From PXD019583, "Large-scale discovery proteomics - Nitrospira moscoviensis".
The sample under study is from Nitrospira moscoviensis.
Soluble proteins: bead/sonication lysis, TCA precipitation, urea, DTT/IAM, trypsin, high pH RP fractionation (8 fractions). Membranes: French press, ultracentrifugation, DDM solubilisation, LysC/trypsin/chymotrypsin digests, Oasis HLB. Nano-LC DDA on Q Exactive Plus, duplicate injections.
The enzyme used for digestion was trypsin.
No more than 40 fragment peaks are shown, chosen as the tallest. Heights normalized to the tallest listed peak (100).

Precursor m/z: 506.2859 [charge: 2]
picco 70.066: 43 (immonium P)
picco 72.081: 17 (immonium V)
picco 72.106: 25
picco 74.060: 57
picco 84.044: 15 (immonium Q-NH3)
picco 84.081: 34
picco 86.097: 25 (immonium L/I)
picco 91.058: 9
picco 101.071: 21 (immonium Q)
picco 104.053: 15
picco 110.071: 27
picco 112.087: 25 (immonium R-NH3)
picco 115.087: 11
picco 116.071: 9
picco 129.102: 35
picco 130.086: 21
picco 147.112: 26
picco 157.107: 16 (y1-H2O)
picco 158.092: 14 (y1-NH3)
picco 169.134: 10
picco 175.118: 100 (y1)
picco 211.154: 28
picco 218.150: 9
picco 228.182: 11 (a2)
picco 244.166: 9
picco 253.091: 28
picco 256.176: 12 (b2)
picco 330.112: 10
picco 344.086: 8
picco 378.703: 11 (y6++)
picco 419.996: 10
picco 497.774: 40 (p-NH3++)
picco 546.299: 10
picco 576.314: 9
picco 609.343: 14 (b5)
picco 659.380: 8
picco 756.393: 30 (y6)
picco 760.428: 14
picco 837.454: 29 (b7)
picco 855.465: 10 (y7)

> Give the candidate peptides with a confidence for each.
RVPQQLDR (high, 99%)

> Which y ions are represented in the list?
y1, y6 and y7.

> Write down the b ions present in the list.
b2, b5 and b7.